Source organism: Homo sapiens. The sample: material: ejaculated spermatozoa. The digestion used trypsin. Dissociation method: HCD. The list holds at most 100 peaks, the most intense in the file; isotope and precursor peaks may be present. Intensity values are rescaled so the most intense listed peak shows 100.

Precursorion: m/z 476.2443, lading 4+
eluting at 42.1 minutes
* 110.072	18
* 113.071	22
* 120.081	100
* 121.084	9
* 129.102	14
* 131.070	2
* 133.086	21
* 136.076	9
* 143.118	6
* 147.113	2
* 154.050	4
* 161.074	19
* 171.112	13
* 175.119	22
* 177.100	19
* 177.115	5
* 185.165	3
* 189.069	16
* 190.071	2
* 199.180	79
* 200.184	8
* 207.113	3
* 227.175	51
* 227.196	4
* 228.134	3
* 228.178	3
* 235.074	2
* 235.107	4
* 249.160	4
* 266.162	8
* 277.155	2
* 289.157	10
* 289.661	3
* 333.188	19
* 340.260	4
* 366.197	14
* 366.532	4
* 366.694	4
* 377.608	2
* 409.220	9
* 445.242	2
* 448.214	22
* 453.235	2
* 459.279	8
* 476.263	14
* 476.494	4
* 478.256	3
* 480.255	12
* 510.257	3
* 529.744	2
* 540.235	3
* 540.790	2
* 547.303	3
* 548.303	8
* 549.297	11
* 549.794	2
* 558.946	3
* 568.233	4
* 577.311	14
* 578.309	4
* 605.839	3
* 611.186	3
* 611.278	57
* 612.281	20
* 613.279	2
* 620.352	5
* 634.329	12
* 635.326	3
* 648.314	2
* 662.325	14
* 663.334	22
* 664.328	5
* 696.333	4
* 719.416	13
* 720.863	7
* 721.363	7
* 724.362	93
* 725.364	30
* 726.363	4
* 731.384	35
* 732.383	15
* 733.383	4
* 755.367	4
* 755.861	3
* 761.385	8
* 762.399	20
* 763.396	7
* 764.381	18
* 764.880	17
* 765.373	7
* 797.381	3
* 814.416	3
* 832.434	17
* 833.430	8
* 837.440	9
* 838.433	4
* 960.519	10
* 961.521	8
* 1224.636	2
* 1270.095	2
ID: LGGFSDDLHKTPGPAAYR
Probability correct: 99%
Competing matches: none
Modifications: none
Elemental formula: C85H128N24O26
Calculated monoisotopic mass: 1900.9432 Da
Matched intensity: 38%
Bonds covered: 14 of 17
Protein: Ciliary microtubule associated protein 1A (CIMAP1A, Q96PU9)
Neutral mass: 1900.948 Da
Residues whose order the peaks leave open: L1-G2, A16-Y17
Assigned peaks: y1 +R = 175.119, y3 +AY = 409.220, y4 +A = 480.255, y5 +P = 577.311, y5^2+ = 289.157, y6 +G = 634.329, y7 +P = 731.384, y7^2+ = 366.197, y8 +T = 832.434, y9 +K = 960.519, y10^2+ +H = 549.297, y11^2+ +L = 605.839, y13^2+ +DD = 720.863, y14^2+ +S = 764.381, y15^3+ +F = 558.946, b2 +LG = 171.112, b3 +G = 228.134, b13^2+ = 663.334, y8-H2O = 814.416, y10-NH3^2+ = 540.790, y14-H2O^2+ = 755.367, a2 = 143.118, imm. H = 110.072, imm. F = 120.081, imm. Y = 136.076, imm. F isotope = 121.084, y5^2+ isotope = 289.661, y10^2+ isotope = 549.794, y13^2+ isotope = 721.363, y7 isotope = 732.383, y7 2nd isotope = 733.383, y14^2+ isotope = 764.880, y8 isotope = 833.430, y9 isotope = 961.521